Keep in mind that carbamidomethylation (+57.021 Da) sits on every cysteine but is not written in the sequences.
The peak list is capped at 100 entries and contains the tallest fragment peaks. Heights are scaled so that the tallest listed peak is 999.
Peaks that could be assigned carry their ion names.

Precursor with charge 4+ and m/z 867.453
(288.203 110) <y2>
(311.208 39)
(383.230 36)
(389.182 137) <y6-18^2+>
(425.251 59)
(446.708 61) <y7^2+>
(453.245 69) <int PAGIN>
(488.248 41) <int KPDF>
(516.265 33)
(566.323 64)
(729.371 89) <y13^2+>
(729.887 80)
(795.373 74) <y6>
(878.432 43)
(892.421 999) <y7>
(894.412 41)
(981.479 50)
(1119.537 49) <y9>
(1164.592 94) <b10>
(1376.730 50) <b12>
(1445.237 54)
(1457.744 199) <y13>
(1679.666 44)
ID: FLKPDFTSLDVLTFAGSGIPAGINIPNYDDIR [60%]; anything else [40%]
Observed mass: 3465.783 Da

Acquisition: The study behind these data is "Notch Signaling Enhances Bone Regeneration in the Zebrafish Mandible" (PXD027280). The sample was sourced from Danio rerio. Conditions of this sample: material: regenerating mandible tissue. Cleaved with trypsin. Instrument = Q Exactive HF. Fragments with a clear isotope pattern were recalculated as singly charged ions.